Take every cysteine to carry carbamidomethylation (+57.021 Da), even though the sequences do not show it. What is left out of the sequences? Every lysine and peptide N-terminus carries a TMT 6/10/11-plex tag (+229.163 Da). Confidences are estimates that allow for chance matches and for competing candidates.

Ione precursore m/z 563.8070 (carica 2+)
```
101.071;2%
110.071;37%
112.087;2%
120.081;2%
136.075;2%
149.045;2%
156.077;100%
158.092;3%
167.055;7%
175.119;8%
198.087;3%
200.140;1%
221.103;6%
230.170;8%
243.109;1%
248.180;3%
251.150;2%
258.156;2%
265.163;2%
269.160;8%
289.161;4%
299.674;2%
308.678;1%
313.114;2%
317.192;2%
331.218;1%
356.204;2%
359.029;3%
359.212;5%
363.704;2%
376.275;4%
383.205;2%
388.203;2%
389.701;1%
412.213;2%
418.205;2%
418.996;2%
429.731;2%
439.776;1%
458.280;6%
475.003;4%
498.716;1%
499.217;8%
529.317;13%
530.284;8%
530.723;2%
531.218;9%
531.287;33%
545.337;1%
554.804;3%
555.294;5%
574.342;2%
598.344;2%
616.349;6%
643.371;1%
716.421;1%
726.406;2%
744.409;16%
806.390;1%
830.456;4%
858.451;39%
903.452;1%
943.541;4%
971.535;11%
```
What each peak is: 156.077 is y1 | 858.451 is b6 | 110.071 is imm. H | 744.409 is b5 | 529.317 is b3 | 971.535 is b7 | 269.160 is y2 | 230.170 is intact tag | 616.349 is b4 | 458.280 is b2 | 359.212 is b1 | 555.294 is parent-NH3²⁺ | 943.541 is a7 | 830.456 is a6 | 554.804 is parent-H2O²⁺ | 598.344 is b4-H2O | 251.150 is y2-H2O | 383.205 is y3 | 101.071 is imm. Q | 331.218 is a1 | 243.109 is int(QN)
First choice: EVASQNIH
Chance of being right: 0.99
Other candidates: n/a
Chemical formula: C45[13C]4H80N13[15N]O16
Precursor mass error: +1.2 ppm
Intensity explained: 64%
Backbone bonds with an ion: 7 of 7
Peptide ends: one end was not made by the enzyme
Residues whose order the peaks leave open: none

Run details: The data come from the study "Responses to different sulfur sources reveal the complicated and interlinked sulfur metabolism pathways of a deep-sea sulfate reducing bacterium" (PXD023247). Species of origin: Oceanidesulfovibrio marinus. A sulfate-reducing bacterium isolated from deep-sea cold seep sediment was grown in sulfate-reducing medium with different added sulfur sources (sulfate, thiosulfate, sulfite, sulfide) or incubated in situ at a cold seep versus the laboratory, and its proteome was compared by TMT-labelled quantitative proteomics. The runs are high-pH reverse-phase fractions of a pooled TMT-labelled peptide mixture. The sample: run type: fraction series; strain: CS1; material: cells. Proteins were subjected to digestion with trypsin. Mass spectrometer: Q Exactive Plus. Fragmentation method: HCD.